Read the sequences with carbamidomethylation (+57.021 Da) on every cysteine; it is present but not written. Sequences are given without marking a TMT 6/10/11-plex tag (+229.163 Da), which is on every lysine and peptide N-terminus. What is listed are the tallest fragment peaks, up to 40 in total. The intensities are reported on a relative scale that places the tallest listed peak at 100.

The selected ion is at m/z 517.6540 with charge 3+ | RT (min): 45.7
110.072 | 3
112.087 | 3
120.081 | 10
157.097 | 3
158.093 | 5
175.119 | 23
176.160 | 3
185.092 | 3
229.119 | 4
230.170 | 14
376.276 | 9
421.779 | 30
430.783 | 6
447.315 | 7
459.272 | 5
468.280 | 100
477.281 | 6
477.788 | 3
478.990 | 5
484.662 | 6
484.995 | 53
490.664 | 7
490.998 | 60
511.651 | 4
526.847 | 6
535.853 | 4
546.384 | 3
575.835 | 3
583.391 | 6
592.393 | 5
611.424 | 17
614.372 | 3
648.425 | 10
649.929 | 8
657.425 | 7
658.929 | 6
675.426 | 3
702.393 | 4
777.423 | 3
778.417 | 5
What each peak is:
* 484.995 = precursor-H3PO4(3+)
* 421.779 = b4-H3PO4(2+)
* 175.119 = y1
* 611.424 = y5
* 230.170 = intact tag
* 583.391 = b7-H3PO4(2+)
* 526.847 = b6-H3PO4(2+)
* 158.093 = y1-NH3
* 778.417 = y6
* 511.651 = precursor-H2O(3+)
* 575.835 = b6(2+)
* 112.087 = imm(R-NH3)
Assignment: SVKS[Phospho]PLLIR, probability 0.95
Precursor mass error: +2.5 ppm
Cleavages seen: 4 of 8
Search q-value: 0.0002
From protein: Titin (Ttn, A2ASS6)
Position in protein: 319-327
Protein's organism: Mus musculus

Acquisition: Species: Mus musculus. Conditions of this sample: material: liver; extract: phosphopeptides (IMAC enrichment). The proteins underwent trypsin digestion. Which instrument and fragmentation? Q Exactive Plus and HCD.